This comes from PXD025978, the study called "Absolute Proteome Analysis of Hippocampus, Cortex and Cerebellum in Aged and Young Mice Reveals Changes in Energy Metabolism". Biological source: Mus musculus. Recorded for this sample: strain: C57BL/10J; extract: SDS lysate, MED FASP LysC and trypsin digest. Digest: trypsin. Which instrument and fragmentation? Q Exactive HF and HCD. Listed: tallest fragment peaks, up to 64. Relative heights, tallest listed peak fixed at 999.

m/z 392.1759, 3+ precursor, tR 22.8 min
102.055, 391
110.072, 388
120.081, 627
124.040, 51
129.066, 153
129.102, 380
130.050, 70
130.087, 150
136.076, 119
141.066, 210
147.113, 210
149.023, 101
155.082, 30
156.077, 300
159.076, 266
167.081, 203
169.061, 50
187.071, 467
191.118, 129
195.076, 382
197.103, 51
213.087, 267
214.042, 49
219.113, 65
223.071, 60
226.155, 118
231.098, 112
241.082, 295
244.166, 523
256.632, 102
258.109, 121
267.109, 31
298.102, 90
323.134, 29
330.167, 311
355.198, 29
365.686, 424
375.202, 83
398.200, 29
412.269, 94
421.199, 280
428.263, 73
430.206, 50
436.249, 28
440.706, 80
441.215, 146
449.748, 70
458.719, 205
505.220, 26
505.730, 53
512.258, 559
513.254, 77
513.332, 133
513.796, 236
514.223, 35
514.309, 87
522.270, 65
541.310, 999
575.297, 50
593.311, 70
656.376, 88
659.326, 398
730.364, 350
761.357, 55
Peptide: EEGEAFAREH
Chance of being right: 99%
Formula: C49H71N15O19 | Theoretical neutral mass: 1173.5051 Da | Mass error: +0.7 ppm | Explained intensity: 51% | Observed mass: 1173.506 Da | Peptide ends: one end was not made by the enzyme | Residues whose order the peaks leave open: A7-E9
Fragment ions: 120.081: Imm-F, 512.258: y4, 187.071: int EG, 365.686: y6^2+, 659.326: y5, 102.055: a1, 110.072: Imm-H, 730.364: y6, 330.167: y5^2+, 156.077: y1, 241.082: b2-H2O, 421.199: y7-H2O^2+, 159.076: int EG-CO, 458.719: y8^2+, 191.118: int AF-CO, 258.109: int GEA, 231.098: a2, 256.632: y4^2+, 298.102: b3-H2O, 219.113: int AF, 430.206: y7^2+, 169.061: int EG-H2O, 267.109: y2-H2O